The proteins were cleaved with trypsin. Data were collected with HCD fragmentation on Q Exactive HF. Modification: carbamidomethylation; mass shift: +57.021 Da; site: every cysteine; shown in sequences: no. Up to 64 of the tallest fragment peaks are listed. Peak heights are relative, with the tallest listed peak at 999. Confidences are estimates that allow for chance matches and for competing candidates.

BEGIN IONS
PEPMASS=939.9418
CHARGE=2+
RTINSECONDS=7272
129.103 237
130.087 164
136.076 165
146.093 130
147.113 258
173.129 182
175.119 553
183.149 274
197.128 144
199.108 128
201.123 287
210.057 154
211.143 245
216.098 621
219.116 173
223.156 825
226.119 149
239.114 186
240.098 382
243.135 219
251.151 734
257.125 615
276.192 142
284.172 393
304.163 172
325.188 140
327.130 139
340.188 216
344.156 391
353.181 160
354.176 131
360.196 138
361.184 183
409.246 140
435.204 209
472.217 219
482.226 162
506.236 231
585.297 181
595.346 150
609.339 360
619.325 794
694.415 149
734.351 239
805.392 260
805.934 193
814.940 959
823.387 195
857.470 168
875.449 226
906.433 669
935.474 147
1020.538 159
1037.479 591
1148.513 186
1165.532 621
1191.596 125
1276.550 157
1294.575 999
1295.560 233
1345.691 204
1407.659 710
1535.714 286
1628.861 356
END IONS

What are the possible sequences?
SQQQLEQMTADLAMER (confident)

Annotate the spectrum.
175.12 is y1, 304.16 is y2, 435.20 is y3, 506.24 is y4, 619.33 is y5, 734.35 is y6, 805.39 is y7, 906.43 is y8, 1037.48 is y9, 1165.53 is y10, 1294.58 is y11, 1407.66 is y12, 1535.71 is y13, 216.10 is b2, 344.16 is b3, 472.22 is b4, 585.30 is b5, 1148.51 is y10-17, 1276.55 is y11-18, 823.39 is y14-18^2, 327.13 is b3-17, 243.14 is int LE, 257.13 is int QQ

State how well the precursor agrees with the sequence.
+4.2 ppm, based on a calculated m/z of 939.9379.

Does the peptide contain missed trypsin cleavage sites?
No missed cleavages.

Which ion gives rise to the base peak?
Ion y11 is the peak at m/z 1294.575: the last 11 residues (EQMTADLAMER), charge 1+.